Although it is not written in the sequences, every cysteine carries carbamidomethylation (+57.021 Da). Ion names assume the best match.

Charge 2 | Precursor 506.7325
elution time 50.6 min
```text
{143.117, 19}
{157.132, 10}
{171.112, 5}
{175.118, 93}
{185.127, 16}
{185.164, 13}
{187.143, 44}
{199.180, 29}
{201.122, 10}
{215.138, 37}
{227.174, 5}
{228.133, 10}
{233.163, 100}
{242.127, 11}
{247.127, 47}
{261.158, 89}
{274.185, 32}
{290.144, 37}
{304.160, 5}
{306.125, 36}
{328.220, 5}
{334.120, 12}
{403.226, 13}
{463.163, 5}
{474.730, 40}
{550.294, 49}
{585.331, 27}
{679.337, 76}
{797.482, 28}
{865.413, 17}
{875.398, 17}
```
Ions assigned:
175.118 y1+ +R
290.144 y2+ +D
403.226 y3+ +L
550.294 y4+ +F
679.337 y5+ +E
865.413 y6+ +W
334.120 b2+ +M[+15.9949]W
463.163 b3+ +E
306.125 a2+
474.730 precursor-CH4SO++
Best hit: M[+15.9949]WEFLDR
Estimated probability: 95%
PTMs: oxidation on M1
Elemental formula: C46H65N11O13S
Matched intensity: 40%
Backbone bonds with an ion: 6 of 6
Observed mass: 1011.450 Da

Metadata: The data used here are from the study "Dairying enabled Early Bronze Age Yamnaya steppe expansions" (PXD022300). The sample: organism: Homo sapiens; material: dental calculus (ancient). Digest: trypsin. Mass spectrometer used: Q Exactive HF.